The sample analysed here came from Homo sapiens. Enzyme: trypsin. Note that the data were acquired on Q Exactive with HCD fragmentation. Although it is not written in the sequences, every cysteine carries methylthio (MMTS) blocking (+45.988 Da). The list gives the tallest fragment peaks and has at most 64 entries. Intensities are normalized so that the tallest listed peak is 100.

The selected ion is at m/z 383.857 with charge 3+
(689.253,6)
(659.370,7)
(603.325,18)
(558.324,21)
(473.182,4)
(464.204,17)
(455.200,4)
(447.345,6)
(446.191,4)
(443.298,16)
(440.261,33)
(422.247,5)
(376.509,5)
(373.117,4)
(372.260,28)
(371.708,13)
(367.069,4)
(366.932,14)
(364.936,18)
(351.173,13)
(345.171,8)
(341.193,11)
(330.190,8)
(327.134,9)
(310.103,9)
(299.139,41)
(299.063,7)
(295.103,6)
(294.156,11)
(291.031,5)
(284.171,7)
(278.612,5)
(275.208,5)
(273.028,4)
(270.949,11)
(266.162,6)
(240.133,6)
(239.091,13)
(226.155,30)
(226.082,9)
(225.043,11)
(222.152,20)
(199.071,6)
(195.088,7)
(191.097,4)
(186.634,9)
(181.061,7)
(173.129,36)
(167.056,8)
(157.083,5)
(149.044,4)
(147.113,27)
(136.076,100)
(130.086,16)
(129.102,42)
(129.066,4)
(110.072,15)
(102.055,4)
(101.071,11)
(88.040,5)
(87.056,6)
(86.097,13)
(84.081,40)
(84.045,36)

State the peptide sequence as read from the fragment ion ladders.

Precursor m/z 383.857 at 3+ works out to 1148.549 Da neutral mass.

The y series is read from the C-terminus and starts from water plus a proton (19.018):
y1 147.113: +128.095 = K
y2 275.208: +128.095 = K
y3 372.260: +97.052 = P
y4 443.298: +71.038 = A
y5 558.324: +115.026 = D
y6 659.370: +101.046 = T
Beyond the last y ion, up to the whole peptide (MH+): 490.19 = unidentified residues

These singly charged ions give only part of the sequence: <490.19>TDAPKK.

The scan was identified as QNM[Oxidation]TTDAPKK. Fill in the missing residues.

QNM[Oxidation]T weighs 490.185, for the gap of 490.19.
Its calculated mass is 1148.550 Da, and the precursor gives 1148.549.

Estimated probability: 0.99
Matched peaks: y1-H2O = 129.10 | imm K-NH3 = 84.08 | imm Q-NH3 = 84.05 | y3 = 372.26 | y1 = 147.11 | y5 = 558.32 | y4^2 = 222.15 | y4 = 443.30 | y1-NH3 = 130.09 | y7-H2O^2 = 371.71 | a1 = 101.07 | y3^2 = 186.63 | b2-NH3 = 226.08 | y6^2 = 330.19 | y6 = 659.37 | imm N = 87.06 | b6-H2O = 689.25 | y2 = 275.21 | imm D = 88.04 | b4-H2O = 473.18 | b3-NH3 = 373.12